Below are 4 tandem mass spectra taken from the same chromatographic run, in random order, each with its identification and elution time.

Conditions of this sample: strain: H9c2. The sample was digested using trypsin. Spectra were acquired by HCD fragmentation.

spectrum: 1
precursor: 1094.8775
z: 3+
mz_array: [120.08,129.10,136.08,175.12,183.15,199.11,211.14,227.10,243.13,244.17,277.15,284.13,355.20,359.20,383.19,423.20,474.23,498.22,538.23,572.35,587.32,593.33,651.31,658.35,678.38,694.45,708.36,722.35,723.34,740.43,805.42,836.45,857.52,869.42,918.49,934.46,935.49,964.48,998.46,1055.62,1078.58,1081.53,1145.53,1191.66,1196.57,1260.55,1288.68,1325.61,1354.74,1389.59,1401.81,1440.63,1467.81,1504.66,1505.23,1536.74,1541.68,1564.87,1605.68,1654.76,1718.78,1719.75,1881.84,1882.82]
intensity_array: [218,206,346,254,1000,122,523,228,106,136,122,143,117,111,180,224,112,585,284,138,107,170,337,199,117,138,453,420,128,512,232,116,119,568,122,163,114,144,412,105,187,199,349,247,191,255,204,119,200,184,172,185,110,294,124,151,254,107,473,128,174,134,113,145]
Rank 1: PLPEGVDPLKLEIYLTDEDFEFALDM(+15.99)TR - high
Marked peaks:
* 175.12 = y1
* 423.20 = y3
* 538.23 = y4
* 651.31 = y5
* 722.35 = y6
* 869.42 = y7
* 998.46 = y8
* 1145.53 = y9
* 1260.55 = y10
* 1389.59 = y11
* 1605.68 = y13
* 1718.78 = y14
* 1881.84 = y15
* 1536.74 = y26++
* 211.14 = b2
* 593.33 = b6
* 708.36 = b7
* 918.49 = b9
* 1401.81 = b13
* 1564.87 = b14
* 359.20 = y3-CH4SO
* 474.23 = y4-CH4SO
* 587.32 = y5-CH4SO
* 658.35 = y6-CH4SO
* 805.42 = y7-CH4SO
* 934.46 = y8-CH4SO
* 1081.53 = y9-CH4SO
* 1196.57 = y10-CH4SO
* 1325.61 = y11-CH4SO
* 1440.63 = y12-CH4SO
* 1541.68 = y13-CH4SO
* 1654.76 = y14-CH4SO
* 183.15 = a2
* 199.11 = int PE-CO
* 227.10 = int PE
* 243.13 = int LE
* 277.15 = int IY
* 284.13 = int PEG
* 383.19 = int PEGV
* 498.22 = int PEGVD
* 694.45 = int PLKLEI
* 120.08 = imm F
* 136.08 = imm Y
Retention time: 23.2 min

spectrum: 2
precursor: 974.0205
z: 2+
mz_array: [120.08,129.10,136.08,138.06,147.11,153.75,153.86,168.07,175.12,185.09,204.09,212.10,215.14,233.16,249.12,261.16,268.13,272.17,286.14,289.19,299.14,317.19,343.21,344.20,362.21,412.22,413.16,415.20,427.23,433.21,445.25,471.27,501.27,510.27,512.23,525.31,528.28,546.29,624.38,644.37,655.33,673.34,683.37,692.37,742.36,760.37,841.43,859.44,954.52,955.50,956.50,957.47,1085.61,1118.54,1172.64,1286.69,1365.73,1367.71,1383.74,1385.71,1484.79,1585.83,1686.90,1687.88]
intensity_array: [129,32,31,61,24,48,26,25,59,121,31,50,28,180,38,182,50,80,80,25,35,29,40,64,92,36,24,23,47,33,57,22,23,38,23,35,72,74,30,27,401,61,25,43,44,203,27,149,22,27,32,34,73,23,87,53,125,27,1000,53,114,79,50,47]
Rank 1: FLTTTPNSLLVSW(+15.99)QAPR - fairly high
Marked peaks:
* 175.12 = y1
* 272.17 = y2
* 343.21 = y3
* 471.27 = y4
* 673.34 = y5
* 760.37 = y6
* 859.44 = y7
* 1085.61 = y9
* 1172.64 = y10
* 1286.69 = y11
* 1383.74 = y12
* 692.37 = y12++
* 1484.79 = y13
* 1585.83 = y14
* 261.16 = b2
* 362.21 = b3
* 742.36 = y6-H2O
* 841.43 = y7-H2O
* 954.52 = y8-H2O
* 955.50 = y8-NH3
* 1365.73 = y12-H2O
* 683.37 = y12-H2O++
* 344.20 = b3-H2O
* 445.25 = b4-H2O
* 546.29 = b5-H2O
* 233.16 = a2
* 212.10 = int PN
* 215.14 = int LT
* 299.14 = int PNS
* 412.22 = int PNSL
* 525.31 = int PNSLL
* 624.38 = int PNSLLV
* 120.08 = imm F
Retention time: 16.9 min

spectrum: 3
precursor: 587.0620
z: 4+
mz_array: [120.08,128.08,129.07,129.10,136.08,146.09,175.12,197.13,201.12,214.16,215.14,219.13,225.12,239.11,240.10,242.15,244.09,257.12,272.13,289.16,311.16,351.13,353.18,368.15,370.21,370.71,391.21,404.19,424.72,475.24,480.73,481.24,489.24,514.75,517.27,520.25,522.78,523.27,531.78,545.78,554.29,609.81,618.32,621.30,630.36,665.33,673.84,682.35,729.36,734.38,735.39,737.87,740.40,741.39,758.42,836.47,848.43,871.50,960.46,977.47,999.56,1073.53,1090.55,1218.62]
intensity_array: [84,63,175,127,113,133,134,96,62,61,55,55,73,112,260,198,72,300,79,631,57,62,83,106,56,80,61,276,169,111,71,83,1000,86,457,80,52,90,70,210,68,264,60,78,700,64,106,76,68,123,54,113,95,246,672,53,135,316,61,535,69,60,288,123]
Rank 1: PGVHETLNEIQQQLQLLDNR - high
Marked peaks:
* 175.12 = y1
* 289.16 = y2
* 404.19 = y3
* 517.27 = y4
* 630.36 = y5
* 758.42 = y6
* 871.50 = y7
* 999.56 = y8
* 391.21 = b4
* 520.25 = b5
* 621.30 = b6
* 311.16 = b6++
* 734.38 = b7
* 848.43 = b8
* 424.72 = b8++
* 977.47 = b9
* 489.24 = b9++
* 1090.55 = b10
* 545.78 = b10++
* 1218.62 = b11
* 609.81 = b11++
* 673.84 = b12++
* 737.87 = b13++
* 272.13 = y2-NH3
* 740.40 = y6-H2O
* 741.39 = y6-NH3
* 370.71 = y6-H2O++
* 480.73 = b9-NH3++
* 1073.53 = b10-NH3
* 665.33 = b12-NH3++
* 729.36 = b13-NH3++
* 197.13 = int TL-H2O
* 214.16 = int IQ-CO
* 215.14 = int TL
* 242.15 = int IQ
* 244.09 = int NE
* 257.12 = int QQ
* 370.21 = int IQQ
Retention time: 18.6 min

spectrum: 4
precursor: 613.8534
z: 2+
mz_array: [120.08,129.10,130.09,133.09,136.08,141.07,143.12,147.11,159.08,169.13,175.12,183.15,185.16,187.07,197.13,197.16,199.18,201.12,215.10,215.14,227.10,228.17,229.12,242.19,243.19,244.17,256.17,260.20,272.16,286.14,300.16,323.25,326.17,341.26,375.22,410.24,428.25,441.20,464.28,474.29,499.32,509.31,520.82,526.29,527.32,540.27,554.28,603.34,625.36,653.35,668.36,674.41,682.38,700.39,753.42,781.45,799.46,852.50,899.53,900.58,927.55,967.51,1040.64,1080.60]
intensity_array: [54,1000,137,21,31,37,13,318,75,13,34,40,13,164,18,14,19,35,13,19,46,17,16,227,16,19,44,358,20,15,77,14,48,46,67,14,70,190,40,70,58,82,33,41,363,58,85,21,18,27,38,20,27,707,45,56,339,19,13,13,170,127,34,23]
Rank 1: GEIKVPEVDIK - high
Marked peaks:
* 147.11 = y1
* 260.20 = y2
* 375.22 = y3
* 474.29 = y4
* 603.34 = y5
* 700.39 = y6
* 799.46 = y7
* 927.55 = y8
* 464.28 = y8++
* 1040.64 = y9
* 520.82 = y9++
* 187.07 = b2
* 300.16 = b3
* 428.25 = b4
* 527.32 = b5
* 753.42 = b7
* 967.51 = b9
* 1080.60 = b10
* 129.10 = y1-H2O
* 130.09 = y1-NH3
* 242.19 = y2-H2O
* 682.38 = y6-H2O
* 781.45 = y7-H2O
* 410.24 = b4-H2O
* 509.31 = b5-H2O
* 159.08 = a2
* 272.16 = a3
* 499.32 = a5
* 169.13 = int VP-CO
* 197.13 = int VP
* 201.12 = int EV-CO
* 215.10 = int VD
* 227.10 = int PE
* 228.17 = int KV
* 229.12 = int EV
* 326.17 = int VPE
* 341.26 = int IKV
* 441.20 = int PEVD
* 554.28 = int PEVDI
Retention time: 13.8 min